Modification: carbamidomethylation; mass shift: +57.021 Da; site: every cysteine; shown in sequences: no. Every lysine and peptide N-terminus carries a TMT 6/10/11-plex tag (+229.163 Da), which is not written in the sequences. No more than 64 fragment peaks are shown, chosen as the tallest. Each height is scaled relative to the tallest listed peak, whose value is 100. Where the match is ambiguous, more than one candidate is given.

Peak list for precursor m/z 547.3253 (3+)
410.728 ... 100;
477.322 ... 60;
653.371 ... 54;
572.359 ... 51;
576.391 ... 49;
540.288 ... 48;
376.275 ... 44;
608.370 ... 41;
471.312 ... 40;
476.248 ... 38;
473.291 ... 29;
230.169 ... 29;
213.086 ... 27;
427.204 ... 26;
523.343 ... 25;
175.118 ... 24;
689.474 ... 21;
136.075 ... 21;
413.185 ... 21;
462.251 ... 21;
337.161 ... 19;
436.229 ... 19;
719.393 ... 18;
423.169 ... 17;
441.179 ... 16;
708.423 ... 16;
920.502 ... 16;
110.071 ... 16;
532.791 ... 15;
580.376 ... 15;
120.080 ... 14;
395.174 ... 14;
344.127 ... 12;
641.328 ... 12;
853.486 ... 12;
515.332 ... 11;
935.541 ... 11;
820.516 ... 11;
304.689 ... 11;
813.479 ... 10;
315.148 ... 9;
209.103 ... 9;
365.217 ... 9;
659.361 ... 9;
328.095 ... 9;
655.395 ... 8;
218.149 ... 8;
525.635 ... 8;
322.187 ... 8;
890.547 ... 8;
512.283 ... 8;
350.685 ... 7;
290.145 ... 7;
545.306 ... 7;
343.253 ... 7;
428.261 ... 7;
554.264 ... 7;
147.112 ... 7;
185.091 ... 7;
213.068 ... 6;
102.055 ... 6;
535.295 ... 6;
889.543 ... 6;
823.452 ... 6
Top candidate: LQHPDMLVTK
Posterior probability: 0.99
Modifications: only the fixed ones | Molecular formula: C68[13C]8H128N16[15N]2O19S | Calculated mass: 1638.9533 Da | Mass error: +0.5 ppm | Matched intensity: 42% | Backbone bonds with an ion: 9 of 9 | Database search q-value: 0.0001 | Source protein: FERM domain-containing protein (EPB41L1, A0ABI7ZQX0) | Position in protein: 1581-1590 | Stretches of unproven order: none
Annotated peaks:
ion	m/z
y1+	376.275
y2+	477.322
y3+	576.391
y4+	689.474
y5+	820.516
y6+	935.541
b1+	343.253
b2+	471.312
b3+	608.370
b3++	304.689
b5++	410.728
b6++	476.248
b7++	532.791
a3+	580.376
internal PDM	344.127
immonium H	110.071
intact tag	230.169

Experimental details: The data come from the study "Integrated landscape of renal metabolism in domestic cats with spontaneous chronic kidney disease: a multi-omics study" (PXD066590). The origin of the sample is Felis catus. The study profiles metabolic reprogramming in the kidneys of domestic cats with spontaneous chronic kidney disease, comparing healthy controls, early-stage (IRIS 1/2) and late-stage (IRIS 3/4) CKD. Renal cortex and medulla proteomes were measured with TMT 6-plex multiplexing, with pooled reference channels in every set, alongside serum metabolomics and tissue RNA-seq. Sample details: material: kidney cortex. Protein digestion was performed with trypsin. Tandem mass spectra were obtained on Orbitrap Fusion Lumos.